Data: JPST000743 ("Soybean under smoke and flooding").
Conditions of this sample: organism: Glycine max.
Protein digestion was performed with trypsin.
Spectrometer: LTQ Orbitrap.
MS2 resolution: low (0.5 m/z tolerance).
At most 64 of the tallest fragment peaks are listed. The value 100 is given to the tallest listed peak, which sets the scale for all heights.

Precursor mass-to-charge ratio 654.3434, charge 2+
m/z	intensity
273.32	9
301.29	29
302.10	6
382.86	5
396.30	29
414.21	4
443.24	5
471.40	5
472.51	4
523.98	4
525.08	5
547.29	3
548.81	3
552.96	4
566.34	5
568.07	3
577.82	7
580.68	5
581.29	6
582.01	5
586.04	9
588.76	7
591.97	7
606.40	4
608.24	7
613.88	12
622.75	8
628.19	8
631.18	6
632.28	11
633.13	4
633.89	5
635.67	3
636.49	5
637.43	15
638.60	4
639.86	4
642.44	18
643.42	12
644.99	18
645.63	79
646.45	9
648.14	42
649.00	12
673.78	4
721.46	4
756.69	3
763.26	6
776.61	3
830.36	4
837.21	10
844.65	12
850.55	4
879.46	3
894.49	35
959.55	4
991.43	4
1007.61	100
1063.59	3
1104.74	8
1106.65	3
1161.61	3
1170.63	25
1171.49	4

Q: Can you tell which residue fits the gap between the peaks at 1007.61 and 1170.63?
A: Taking the difference yields 163.02, in agreement with tyrosine (Y), residue mass 163.06.

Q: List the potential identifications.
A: HYIGPFEFIGK
How sure: 99%

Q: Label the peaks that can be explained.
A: {"273.32": "a2", "301.29": "b2", "396.30": "b3-18", "414.21": "b3", "443.24": "a4", "471.40": "b4", "586.04": "y10(2+)", "645.63": "prec-18(2+)", "837.21": "y7", "844.65": "b7", "894.49": "y8", "991.43": "b8", "1007.61": "y9", "1104.74": "b9", "1161.61": "b10", "1170.63": "y10", "1171.49": "y10 13C"}

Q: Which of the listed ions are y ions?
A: y7, y8, y9 and y10.

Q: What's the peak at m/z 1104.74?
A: m/z 1104.74 is due to b9, that is, the first 9 residues (HYIGPFEFI), charge 1+.

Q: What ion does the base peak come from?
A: The peak at m/z 1007.61 belongs to y9, i.e. the last 9 residues (IGPFEFIGK), charge 1+.